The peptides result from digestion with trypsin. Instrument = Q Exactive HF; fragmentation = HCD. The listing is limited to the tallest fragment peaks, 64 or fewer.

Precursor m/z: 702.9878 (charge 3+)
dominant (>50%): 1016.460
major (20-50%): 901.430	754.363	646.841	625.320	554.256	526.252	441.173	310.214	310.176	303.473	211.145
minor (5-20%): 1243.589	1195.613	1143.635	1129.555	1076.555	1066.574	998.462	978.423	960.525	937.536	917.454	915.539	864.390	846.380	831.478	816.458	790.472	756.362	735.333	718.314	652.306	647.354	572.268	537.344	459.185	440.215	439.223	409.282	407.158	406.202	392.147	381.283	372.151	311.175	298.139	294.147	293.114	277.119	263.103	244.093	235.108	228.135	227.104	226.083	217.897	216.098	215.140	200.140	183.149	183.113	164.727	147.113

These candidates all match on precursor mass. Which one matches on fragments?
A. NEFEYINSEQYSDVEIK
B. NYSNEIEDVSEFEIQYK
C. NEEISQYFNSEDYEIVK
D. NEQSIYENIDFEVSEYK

D, i.e. NEQSIYENIDFEVSEYK. Matching the b and y ions to the spectrum gives 2 for A, 2 for B, 4 for C and 16 for D.

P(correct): 0.99
Ions assigned:
1016.460  y8
901.430  y7
526.252  y4
754.363  y6
625.320  y5
554.256  b5-H2O
441.173  b4-H2O
310.176  y2
228.135  internal-NI
216.098  a2
244.093  b2
459.185  b4
147.113  y1
293.114  internal-YE
372.151  b3
277.119  internal-FE
1129.555  y9
978.423  b8
235.108  internal-DF-CO
572.268  b5
226.083  b2-H2O
407.158  internal-YEN
392.147  internal-DFE
439.223  y3
1243.589  y10
735.333  b6
263.103  internal-DF
718.314  b6-NH3
200.140  internal-NI-CO